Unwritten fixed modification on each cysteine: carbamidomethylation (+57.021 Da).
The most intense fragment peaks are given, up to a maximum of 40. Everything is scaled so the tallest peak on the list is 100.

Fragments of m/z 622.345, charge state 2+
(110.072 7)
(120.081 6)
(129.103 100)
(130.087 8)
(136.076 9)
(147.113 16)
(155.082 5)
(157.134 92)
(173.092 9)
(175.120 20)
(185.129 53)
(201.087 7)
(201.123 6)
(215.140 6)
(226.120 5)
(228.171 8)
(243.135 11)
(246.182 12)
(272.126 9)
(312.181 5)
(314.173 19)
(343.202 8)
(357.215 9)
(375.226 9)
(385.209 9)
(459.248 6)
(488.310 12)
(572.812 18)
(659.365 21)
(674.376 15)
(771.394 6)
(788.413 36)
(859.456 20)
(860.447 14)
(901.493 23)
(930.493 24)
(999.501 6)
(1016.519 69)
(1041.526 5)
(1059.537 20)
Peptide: VKDLESLFHR
Probability correct: 99%
Modifications: none | Formula: C56H90N16O16 | Backbone bonds with an ion: 8 of 9 | Protein's organism: Homo sapiens
Interpreted peaks: Imm-H (110.072) | Imm-F (120.081) | y1 (175.120) | b2 (228.171) | y2 (312.181) | b3 (343.202) | internal KDL (357.215) | y3 (459.248) | y9^2 (572.812) | y5 (659.365) | y6 (788.413) | y7 (901.493) | y8-17 (999.501) | y8 (1016.519)

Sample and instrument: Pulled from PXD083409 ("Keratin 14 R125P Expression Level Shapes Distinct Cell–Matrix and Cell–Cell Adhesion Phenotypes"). The sample derives from Homo sapiens. Sample conditions: material: integrin adhesion complexes from keratinocytes; time: 72 h culture; extract: DTBP-crosslinked integrin adhesion complex isolation, in-gel trypsin digestion. The digestion used trypsin. Instrument = Q Exactive HF.